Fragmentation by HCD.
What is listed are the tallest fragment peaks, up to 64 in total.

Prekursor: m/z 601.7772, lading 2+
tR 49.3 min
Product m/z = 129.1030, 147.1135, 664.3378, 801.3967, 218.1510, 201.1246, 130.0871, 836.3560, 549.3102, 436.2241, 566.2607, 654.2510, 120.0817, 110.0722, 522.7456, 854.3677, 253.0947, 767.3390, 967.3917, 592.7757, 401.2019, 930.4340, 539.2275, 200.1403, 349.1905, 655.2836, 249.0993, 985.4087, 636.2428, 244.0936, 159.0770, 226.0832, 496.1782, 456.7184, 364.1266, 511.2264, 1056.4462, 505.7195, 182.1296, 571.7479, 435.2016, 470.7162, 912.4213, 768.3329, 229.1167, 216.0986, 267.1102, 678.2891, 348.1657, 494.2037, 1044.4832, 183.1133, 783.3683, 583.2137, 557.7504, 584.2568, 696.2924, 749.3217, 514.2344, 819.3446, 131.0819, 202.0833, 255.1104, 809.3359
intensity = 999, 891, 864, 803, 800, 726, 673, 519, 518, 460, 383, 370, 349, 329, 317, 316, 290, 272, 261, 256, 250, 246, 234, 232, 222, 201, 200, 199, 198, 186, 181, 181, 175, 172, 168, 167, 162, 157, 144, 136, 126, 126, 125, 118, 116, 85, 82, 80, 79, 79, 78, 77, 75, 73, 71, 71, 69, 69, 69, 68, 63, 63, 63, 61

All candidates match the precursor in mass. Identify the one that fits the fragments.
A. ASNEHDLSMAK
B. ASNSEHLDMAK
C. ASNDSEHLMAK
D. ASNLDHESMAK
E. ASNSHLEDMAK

Choice A, ASNEHDLSMAK.

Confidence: 99%
Assignments:
110.07: Imm-H
129.10: y1-H2O
130.09: y1-NH3
131.08: a2
147.11: y1
159.08: b2
200.14: y2-H2O
201.12: y2-NH3
202.08: internal SN
216.10: internal NE-CO
218.15: y2
226.08: internal NE-H2O
244.09: internal NE
249.10: internal EH-H2O
253.09: internal HD
255.11: b3-H2O
267.11: internal EH
349.19: y3
401.20: y7 2+
436.22: y4
456.72: y8-H2O 2+
496.18: internal NEHD
511.23: a5
514.23: y9-NH3 2+
522.75: y9 2+
539.23: b5
549.31: y5
557.75: y10-NH3 2+
566.26: y10 2+
592.78: p-H2O 2+
636.24: b6-H2O
654.25: b6
664.34: y6
749.32: b7-H2O
767.34: b7
801.40: y7
836.36: b8-H2O
854.37: b8
912.42: y8-H2O
930.43: y8
967.39: b9-H2O
985.41: b9
1044.48: y9
1056.45: b10